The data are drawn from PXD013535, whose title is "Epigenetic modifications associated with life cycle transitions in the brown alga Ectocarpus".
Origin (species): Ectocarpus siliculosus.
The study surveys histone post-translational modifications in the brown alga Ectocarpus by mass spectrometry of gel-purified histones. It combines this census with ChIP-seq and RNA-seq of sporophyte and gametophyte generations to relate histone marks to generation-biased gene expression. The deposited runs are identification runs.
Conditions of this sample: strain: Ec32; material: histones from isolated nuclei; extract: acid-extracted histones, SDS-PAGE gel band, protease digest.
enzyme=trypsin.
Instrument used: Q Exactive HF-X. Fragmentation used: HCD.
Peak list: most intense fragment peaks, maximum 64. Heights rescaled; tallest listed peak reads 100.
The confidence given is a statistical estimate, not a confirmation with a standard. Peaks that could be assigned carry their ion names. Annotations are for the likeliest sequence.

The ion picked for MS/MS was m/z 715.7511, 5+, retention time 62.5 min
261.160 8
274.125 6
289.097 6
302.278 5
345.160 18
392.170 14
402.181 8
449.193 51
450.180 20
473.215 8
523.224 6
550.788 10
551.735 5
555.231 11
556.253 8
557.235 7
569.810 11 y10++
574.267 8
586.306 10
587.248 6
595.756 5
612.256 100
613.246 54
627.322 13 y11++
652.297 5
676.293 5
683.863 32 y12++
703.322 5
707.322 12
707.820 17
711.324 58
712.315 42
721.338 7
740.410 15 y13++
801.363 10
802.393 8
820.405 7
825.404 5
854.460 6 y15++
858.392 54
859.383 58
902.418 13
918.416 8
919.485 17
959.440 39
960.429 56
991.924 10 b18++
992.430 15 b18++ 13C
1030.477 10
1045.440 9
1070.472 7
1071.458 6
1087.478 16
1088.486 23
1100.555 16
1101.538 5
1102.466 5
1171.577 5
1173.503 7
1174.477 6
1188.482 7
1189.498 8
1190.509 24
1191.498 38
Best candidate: YDTVHGKYDGTVEVDGMDLILDGQRVPTSHTR (low, 60%)